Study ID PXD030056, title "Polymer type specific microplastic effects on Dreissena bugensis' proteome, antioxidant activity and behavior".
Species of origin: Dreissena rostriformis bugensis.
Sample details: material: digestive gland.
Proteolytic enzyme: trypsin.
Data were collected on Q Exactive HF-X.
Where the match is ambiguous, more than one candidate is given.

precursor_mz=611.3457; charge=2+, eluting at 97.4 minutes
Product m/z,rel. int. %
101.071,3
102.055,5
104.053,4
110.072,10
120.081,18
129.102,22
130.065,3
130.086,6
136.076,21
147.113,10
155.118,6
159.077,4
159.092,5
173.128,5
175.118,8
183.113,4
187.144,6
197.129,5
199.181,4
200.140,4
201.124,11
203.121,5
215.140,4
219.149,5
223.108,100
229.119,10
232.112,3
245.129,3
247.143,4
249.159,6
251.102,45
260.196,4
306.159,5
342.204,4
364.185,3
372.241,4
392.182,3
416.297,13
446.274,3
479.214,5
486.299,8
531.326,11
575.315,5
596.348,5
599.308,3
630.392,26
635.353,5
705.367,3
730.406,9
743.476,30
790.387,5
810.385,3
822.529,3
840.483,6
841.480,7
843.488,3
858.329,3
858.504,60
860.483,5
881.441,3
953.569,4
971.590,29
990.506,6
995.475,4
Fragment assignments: 147.113: y(1) +K | 260.196: y(2) +L | 416.297: y(3) +R | 531.326: y(4) +D | 630.392: y(5) +V | 743.476: y(6) +L | 372.241: y(6)^2 | 858.504: y(7) +D | 971.590: y(8) +I | 486.299: y(8)^2 | 251.102: b(2) +SY | 364.185: b(3) +I | 479.214: b(4) +D | 129.102: y(1)-18 | 130.086: y(1)-17 | 841.480: y(7)-17 | 953.569: y(8)-18 | 223.108: a(2) | 201.124: int ID-28 | 229.119: int ID | 342.204: int IDL | 392.182: int YID | 136.076: imm(Y)
Top candidate: SYIDLVDRLK
Certainty: 0.99
Could also be: none in contention
Modifications: none
Elemental formula: C55H92N14O17
Matched intensity: 68%
Backbone bonds with an ion: 8 of 9
Order not fixed by the main ion series: S1-Y2